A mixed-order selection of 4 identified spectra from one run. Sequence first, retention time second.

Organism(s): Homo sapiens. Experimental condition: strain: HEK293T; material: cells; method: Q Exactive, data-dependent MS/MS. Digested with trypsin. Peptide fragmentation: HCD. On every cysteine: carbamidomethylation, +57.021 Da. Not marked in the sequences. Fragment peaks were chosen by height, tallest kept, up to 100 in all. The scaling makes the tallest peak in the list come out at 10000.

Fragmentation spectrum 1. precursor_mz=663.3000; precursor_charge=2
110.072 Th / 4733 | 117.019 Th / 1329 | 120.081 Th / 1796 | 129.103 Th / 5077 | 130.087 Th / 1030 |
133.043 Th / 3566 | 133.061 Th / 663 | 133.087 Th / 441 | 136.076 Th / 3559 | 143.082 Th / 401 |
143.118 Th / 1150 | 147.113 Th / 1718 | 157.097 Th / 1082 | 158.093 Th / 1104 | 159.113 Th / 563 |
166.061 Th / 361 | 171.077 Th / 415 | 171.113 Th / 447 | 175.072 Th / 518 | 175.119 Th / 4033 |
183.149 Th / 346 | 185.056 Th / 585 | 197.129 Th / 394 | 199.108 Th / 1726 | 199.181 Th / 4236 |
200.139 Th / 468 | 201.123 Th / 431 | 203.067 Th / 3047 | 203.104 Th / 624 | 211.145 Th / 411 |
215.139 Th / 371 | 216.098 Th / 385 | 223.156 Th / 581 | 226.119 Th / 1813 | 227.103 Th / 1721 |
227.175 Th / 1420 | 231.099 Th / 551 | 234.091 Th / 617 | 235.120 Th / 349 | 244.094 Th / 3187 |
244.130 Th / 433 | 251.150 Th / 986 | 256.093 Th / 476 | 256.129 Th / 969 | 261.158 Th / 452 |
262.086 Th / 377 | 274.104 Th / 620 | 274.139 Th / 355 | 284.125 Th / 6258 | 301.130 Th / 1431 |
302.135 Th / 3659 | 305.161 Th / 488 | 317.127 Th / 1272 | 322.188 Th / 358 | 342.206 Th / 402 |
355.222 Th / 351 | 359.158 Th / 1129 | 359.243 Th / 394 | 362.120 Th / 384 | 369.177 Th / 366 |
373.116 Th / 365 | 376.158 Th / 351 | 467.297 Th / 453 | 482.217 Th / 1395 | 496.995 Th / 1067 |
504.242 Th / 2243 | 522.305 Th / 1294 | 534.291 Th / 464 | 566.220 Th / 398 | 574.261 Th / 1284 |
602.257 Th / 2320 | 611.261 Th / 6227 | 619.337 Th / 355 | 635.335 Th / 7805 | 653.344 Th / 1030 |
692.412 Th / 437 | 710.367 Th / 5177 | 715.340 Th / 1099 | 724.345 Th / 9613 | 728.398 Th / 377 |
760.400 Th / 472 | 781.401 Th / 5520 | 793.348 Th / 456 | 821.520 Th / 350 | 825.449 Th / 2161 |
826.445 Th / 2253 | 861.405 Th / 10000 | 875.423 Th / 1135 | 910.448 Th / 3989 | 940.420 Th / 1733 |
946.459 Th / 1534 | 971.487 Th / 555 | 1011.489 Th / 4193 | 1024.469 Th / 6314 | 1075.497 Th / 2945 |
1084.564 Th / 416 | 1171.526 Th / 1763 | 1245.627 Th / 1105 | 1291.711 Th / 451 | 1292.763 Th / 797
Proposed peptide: DSVYHIECFR
Assignment confidence: 99%
Other possibilities: none in contention
Identified fragments:
immonium H	110.072
immonium F	120.081
immonium C(cam)	133.043
immonium Y	136.076
y(1)-NH3	158.093
a(2)	175.072
y(1)	175.119
b(2)-H2O	185.056
b(2)	203.067
a(3)	274.139
b(3)-H2O	284.125
b(3)	302.135
y(2)-NH3	305.161
y(2)	322.188
y(3)	482.217
a(5)	574.261
b(5)	602.257
y(4)	611.261
b(6)	715.340
y(5)	724.345
y(6)	861.405
y(7)	1024.469
RT (min): 114.7

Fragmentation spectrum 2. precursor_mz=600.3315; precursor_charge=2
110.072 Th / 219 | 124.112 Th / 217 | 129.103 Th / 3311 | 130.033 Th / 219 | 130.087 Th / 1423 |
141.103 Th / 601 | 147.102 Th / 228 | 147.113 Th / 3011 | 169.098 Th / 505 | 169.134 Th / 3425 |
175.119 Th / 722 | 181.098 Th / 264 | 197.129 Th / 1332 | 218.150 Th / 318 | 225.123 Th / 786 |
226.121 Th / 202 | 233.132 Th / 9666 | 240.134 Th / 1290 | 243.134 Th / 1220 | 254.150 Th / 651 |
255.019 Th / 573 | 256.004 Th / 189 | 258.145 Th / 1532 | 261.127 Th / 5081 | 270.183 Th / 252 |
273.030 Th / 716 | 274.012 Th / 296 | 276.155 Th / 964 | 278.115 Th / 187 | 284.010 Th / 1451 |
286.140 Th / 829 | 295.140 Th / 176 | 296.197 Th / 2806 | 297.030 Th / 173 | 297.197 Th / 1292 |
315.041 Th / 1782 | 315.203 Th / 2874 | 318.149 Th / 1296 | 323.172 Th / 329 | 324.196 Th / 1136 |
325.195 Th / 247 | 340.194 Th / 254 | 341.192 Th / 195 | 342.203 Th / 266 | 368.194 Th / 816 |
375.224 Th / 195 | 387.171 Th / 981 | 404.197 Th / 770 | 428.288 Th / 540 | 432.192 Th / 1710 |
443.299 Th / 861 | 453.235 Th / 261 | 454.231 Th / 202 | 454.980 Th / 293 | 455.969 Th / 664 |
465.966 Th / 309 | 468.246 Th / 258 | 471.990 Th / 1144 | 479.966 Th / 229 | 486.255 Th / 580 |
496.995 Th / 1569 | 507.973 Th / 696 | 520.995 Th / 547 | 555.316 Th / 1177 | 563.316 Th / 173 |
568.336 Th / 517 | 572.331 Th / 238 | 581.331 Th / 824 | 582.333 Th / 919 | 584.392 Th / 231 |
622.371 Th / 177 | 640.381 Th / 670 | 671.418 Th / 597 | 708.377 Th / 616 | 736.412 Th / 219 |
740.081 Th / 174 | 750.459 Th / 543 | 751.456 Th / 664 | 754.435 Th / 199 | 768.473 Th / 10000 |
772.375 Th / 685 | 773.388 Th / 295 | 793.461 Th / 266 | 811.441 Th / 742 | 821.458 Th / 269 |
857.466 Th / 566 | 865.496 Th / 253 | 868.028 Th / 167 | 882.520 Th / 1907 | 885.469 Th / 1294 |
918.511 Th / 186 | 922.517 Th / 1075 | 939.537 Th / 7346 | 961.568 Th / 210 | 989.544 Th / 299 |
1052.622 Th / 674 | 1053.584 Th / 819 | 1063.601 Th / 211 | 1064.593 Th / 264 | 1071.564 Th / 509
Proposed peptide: M(+15.99)LGNPSRLPAK
Assignment confidence: 99%
Other possibilities: none in contention
Identified fragments:
y(1)-H2O	129.103
y(1)-NH3	130.087
internal PA-CO	141.103
y(1)	147.113
internal PA	169.098
b(2)-CH4SO	197.129
y(2)	218.150
a(2)	233.132
b(3)-CH4SO	254.150
b(2)	261.127
y(3)	315.203
b(3)	318.149
internal PSR	341.192
b(4)-CH4SO	368.194
a(4)	404.197
y(4)	428.288
b(4)	432.192
prec-CH4SO(2+)	568.336
y(5)	584.392
internal PSRLPA	622.371
y(6)	671.418
b(7)-CH4SO	708.377
y(7)-H2O	750.459
y(7)	768.473
b(7)	772.375
a(8)	857.466
y(8)-NH3	865.496
y(8)	882.520
b(8)	885.469
b(9)-CH4SO	918.511
y(9)-NH3	922.517
y(9)	939.537
y(10)	1052.622
RT (min): 46.1

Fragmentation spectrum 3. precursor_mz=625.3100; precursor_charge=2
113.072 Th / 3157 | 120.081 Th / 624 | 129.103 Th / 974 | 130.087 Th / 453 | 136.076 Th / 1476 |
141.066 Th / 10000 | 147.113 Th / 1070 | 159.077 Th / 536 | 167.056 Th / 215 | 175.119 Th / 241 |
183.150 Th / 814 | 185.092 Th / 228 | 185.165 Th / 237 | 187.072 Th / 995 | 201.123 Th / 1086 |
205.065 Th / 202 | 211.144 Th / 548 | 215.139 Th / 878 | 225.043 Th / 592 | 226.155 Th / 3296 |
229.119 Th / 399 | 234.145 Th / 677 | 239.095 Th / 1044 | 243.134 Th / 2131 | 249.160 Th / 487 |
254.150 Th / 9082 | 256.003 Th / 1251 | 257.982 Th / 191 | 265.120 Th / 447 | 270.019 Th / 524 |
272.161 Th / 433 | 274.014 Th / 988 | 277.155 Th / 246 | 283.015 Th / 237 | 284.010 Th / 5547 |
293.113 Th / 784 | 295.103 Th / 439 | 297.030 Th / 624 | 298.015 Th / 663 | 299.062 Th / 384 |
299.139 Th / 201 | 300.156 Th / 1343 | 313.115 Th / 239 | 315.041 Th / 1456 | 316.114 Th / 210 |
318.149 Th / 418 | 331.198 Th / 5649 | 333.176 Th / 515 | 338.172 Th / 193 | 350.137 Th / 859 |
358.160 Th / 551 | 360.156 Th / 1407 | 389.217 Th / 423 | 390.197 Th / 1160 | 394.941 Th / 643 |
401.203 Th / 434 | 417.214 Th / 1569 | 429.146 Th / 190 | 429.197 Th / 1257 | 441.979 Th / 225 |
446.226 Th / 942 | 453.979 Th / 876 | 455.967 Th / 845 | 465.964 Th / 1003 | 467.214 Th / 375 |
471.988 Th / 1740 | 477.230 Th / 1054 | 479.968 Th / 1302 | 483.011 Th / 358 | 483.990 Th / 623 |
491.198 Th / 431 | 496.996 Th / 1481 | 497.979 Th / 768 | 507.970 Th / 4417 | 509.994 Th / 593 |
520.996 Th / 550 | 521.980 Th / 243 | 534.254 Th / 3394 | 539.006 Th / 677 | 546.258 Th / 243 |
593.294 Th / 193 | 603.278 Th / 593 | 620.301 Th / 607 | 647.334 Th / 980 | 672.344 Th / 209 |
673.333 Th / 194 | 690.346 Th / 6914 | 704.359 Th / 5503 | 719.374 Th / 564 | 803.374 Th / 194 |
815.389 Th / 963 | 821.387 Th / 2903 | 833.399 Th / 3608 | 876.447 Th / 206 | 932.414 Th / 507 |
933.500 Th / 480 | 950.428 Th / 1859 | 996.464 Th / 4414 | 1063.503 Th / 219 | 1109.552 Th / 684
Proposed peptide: (+43.01)-PLYEGLGSGGEK
Assignment confidence: 99%
Other possibilities: none in contention
Identified fragments:
a(1)	113.072
y(1)-H2O	129.103
y(1)-NH3	130.087
immonium Y	136.076
b(1)	141.066
y(1)	147.113
internal EG-CO	159.077
internal EG	187.072
a(2)	226.155
internal LY-CO	249.160
b(2)	254.150
internal YE-CO	265.120
internal LY	277.155
internal YE	293.113
internal EGL	300.156
y(3)	333.176
internal YEG	350.137
a(3)	389.217
y(4)	390.197
b(3)	417.214
y(5)	477.230
y(6)	534.254
b(4)	546.258
b(5)	603.278
y(7)	647.334
y(8)	704.359
y(9)-H2O	815.389
y(9)	833.399
y(10)	996.464
y(11)	1109.552
RT (min): 149.4

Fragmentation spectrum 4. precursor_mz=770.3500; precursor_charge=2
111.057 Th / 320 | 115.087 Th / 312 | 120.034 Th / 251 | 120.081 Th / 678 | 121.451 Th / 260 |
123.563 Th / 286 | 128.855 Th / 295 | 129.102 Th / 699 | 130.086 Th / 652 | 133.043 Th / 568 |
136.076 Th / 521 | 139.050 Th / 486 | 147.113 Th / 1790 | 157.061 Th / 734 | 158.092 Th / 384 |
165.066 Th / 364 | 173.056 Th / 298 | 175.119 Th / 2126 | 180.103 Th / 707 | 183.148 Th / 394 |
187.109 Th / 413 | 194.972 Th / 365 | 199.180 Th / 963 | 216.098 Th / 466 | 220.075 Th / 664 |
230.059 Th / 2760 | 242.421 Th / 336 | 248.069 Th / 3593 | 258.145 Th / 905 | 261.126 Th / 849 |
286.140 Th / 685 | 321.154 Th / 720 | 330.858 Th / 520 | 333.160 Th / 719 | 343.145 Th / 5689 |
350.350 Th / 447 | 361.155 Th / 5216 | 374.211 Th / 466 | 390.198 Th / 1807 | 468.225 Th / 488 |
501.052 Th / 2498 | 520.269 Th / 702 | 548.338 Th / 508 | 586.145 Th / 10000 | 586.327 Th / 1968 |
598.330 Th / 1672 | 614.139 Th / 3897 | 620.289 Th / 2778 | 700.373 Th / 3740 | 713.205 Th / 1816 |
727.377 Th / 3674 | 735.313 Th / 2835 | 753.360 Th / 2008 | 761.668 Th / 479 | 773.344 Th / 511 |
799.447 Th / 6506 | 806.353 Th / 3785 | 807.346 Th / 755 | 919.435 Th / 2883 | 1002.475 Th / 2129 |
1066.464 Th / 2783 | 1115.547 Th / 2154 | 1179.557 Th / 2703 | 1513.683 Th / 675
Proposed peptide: CSILM(+15.99)LADTENEK
Assignment confidence: 90%
Other possibilities: none in contention
Identified fragments:
y(1)-H2O	129.102
y(1)-NH3	130.086
a(1)	133.043
y(1)	147.113
a(2)	220.075
b(2)-H2O	230.059
b(2)	248.069
y(2)-H2O	258.145
internal LM(+15.99)	261.126
a(3)	333.160
b(3)-H2O	343.145
b(3)	361.155
internal ILM(+15.99)	374.211
y(3)	390.198
y(5)	620.289
y(6)	735.313
y(7)	806.353
y(8)	919.435
y(9)-CH4SO	1002.475
y(9)	1066.464
y(10)	1179.557
RT (min): 141.2